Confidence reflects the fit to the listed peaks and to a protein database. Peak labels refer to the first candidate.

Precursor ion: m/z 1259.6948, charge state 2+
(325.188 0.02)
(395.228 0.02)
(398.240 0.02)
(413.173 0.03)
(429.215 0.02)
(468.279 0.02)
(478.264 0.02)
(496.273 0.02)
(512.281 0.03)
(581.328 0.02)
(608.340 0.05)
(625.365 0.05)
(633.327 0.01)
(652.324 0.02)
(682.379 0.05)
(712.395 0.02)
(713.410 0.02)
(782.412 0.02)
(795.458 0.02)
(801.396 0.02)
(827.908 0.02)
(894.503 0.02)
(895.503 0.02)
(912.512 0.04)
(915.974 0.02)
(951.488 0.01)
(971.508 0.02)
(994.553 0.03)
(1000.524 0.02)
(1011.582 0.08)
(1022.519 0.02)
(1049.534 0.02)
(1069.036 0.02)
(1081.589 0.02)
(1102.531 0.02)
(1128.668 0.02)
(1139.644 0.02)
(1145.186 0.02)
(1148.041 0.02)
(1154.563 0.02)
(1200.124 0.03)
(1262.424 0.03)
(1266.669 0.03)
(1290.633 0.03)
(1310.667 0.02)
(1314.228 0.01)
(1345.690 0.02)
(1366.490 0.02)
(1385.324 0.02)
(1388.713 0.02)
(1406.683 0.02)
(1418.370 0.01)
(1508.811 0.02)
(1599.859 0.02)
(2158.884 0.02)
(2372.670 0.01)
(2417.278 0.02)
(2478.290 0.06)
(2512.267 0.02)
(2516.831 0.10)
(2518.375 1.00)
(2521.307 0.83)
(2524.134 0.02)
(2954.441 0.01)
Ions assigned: 398.240 b_4, 512.281 b_5, 581.328 y_5, 608.340 b_6-NH3, 625.365 b_6, 682.379 y_6, 712.395 b_7, 795.458 y_7, 894.503 b_9-H2O, 895.503 b_9-H2O isotope, 912.512 b_9, 994.553 y_9, 1011.582 b_10, 1081.589 y_10, 1139.644 b_12, 1266.669 y_12, 2518.375 parent
Best candidate: GNIINISSLVGAIGQSQALTYVATK
Estimated confidence: 0.99
Formula: C111H188N30O36
Monoisotopic mass: 2517.3803 Da
Precursor mass error: -2.1 ppm
Intensity explained: 46%
Backbone bonds with an ion: 13 of 24
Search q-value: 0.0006
Source protein: L-fucose dehydrogenase (Hsd17b14, E9Q3D4)
Residues: 134-158
Protein's organism: Mus musculus
Measured neutral mass: 2517.375 Da

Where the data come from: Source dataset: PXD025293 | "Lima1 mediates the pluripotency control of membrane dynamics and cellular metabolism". The sample comes from Mus musculus. Recorded for this sample: treatment: proximity-dependent biotinylation of Lima1 interactors; extract: anti-biotin antibody enrichment of biotinylated peptides. Enzyme: trypsin. The instrument was timsTOF Pro. Processing: isotope clusters collapsed and converted to charge 1; other peaks left as measured.